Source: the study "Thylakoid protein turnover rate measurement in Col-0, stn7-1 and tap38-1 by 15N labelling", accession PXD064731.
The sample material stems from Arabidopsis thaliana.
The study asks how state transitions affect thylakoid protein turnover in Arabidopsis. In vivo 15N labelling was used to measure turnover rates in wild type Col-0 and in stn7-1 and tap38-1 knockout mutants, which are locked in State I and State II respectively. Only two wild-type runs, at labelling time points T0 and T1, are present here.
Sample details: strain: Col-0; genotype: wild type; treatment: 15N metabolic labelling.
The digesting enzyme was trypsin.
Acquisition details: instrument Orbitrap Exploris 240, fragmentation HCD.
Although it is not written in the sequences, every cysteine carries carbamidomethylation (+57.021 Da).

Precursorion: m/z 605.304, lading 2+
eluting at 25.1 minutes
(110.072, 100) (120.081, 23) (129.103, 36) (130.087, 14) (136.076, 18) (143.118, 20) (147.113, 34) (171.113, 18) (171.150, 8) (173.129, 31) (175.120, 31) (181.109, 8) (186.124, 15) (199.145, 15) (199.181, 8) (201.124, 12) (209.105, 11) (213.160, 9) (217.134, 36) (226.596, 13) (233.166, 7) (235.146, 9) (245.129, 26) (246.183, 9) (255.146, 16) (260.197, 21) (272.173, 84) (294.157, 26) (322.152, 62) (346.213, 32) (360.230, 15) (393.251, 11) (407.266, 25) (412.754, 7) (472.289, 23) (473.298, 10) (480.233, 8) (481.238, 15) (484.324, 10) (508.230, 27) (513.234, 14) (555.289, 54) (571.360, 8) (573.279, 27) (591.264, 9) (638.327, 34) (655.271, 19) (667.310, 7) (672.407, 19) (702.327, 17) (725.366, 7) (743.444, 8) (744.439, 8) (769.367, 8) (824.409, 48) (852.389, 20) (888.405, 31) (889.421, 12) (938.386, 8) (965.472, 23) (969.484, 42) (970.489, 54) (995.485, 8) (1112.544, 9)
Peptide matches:
#1 PFLGQSMSSQK (prob. 85%)
Mods: none
Calculated mass: 1208.5860 Da
Intensity explained: 16%
Cleavages seen: 5 of 10
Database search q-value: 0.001
Specificity: one end was not made by the enzyme
Residues the ladder does not order: G4-Q5, S6-Q10
Identified fragments:
| m/z | ion |
|---|---|
| 120.08 | immonium F |
| 129.10 | y1-H2O |
| 130.09 | y1-NH3 |
| 147.11 | y1 |
| 217.13 | a2 |
| 245.13 | b2 |
| 667.31 | y6 |
| 852.39 | y8 |
| 965.47 | y9 |
| 1112.54 | y10 |